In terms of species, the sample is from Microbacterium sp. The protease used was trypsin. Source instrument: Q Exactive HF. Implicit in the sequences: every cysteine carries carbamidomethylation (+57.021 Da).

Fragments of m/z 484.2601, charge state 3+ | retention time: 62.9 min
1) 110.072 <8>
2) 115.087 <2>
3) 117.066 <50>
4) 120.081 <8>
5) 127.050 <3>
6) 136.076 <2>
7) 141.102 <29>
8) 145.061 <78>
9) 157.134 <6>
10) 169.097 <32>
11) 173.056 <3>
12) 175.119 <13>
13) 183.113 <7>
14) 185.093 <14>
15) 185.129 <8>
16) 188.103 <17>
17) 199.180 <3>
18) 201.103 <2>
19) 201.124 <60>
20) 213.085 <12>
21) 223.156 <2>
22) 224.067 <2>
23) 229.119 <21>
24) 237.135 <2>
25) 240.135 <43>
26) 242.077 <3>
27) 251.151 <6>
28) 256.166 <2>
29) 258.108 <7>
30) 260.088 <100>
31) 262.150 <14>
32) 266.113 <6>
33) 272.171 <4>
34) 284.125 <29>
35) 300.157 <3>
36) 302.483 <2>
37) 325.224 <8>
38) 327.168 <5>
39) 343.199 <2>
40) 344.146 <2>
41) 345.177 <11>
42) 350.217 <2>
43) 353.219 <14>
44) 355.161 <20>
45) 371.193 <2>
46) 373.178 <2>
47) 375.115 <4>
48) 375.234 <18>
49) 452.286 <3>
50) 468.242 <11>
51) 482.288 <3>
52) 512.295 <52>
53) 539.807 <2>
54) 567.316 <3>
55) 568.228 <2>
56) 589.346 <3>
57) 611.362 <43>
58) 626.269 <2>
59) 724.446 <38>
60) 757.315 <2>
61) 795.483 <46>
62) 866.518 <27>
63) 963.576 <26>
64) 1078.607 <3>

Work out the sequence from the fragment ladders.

Precursor m/z = 484.2601, charge = 3+, neutral mass = 1449.758 Da.

y series, read from the C-terminus, starting from water plus a proton (19.018):
y1 175.119: +156.101 = R
y2 262.150: +87.031 = S
y3 375.234: +113.084 = L/I
y4 512.295: +137.061 = H
y5 611.362: +99.067 = V
y6 724.446: +113.084 = L/I
y7 795.483: +71.037 = A
y8 866.518: +71.035 = A
y9 963.576: +97.058 = P
y10 1078.607: +115.031 = D
From: last y ion; to: whole peptide (MH+); difference: 372.16 = a mass that would fit W + W

b ladder, starting at 1.007 for a proton, read from the N-terminus:
b2 145.061: +144.054 = a gap that may be G + S (this step gives no order)
b3 260.088: +115.027 = D

Between the cleavages of b 260.088 and y 1078.607, by the precursor mass: 113.08 = L/I

What the steps support is [gap 144.054]DLDPAALVHLSR; they leave the rest open. Each L may be isoleucine.

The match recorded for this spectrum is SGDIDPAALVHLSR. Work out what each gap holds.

144.054: SG, 144.053 by calculation
Calculated mass 1449.758 Da; observed 1449.758 Da.

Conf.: 0.85
Other contenders: SGDLDPAALVHLSR (prob. 0.10)
Labelled peaks (best match): y1 (175.119) | y2 (262.150) | y3 (375.234) | y4 (512.295) | y5 (611.362) | y6 (724.446) | y7 (795.483) | y8 (866.518) | y9 (963.576) | y9^2 (482.288) | y10 (1078.607) | y10^2 (539.807) | b2 (145.061) | b3 (260.088) | b2-H2O (127.050) | b3-H2O (242.077) | b4-H2O (355.161) | a2 (117.066) | int PA-CO (141.102) | int AL-CO (157.134) | int PA (169.097) | int GD (173.056) | int LS-H2O (183.113) | int AL (185.129) | int LS (201.124) | int HL-CO (223.156) | int DI (229.119) | int VH (237.135) | int PAA (240.135) | int HL (251.151) | int AAL (256.166) | int DPA (284.125) | int DID (344.146) | int LVH (350.217) | int PAAL (353.219) | int PAALV (452.286) | int PAALVH (589.346) | immonium H (110.072)